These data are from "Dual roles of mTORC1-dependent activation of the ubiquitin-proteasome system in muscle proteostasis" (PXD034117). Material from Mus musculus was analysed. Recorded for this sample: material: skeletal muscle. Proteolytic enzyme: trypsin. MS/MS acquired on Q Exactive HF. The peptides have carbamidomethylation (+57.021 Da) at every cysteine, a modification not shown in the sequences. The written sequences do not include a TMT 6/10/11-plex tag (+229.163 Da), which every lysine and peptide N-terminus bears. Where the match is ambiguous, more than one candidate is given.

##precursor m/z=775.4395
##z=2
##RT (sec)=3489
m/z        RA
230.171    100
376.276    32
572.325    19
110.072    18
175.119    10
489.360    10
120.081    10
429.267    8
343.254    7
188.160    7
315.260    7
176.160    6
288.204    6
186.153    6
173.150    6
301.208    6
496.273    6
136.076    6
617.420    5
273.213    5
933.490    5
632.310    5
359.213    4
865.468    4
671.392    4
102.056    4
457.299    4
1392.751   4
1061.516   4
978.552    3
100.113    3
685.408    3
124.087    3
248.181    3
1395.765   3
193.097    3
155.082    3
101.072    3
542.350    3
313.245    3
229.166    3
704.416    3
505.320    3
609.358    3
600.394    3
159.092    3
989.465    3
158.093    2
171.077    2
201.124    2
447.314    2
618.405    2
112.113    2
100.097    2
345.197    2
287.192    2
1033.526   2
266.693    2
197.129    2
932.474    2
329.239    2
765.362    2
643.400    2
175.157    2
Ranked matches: {"LNDLSCELK": 0.99}
PTMs: only the fixed ones | Elemental formula: C61[13C]8H118N14[15N]2O21S | Calculated mass: 1548.8587 Da | Precursor mass error: +3.7 ppm | Share of listed intensity explained: 51% | Bonds covered: 7 of 8 | Observed mass: 1548.864 Da | Stretches of unproven order: S5-C6
What each peak is:
imm. E: 102.06
intact tag: 230.17
a1: 315.26
b1: 343.25
y1: 376.28
b2: 457.30
y2: 489.36
b3: 572.33
y3-18: 600.39
y3: 618.41
b4: 685.41
y5: 865.47
b6: 932.47
y6: 978.55
a7: 1033.53
b7: 1061.52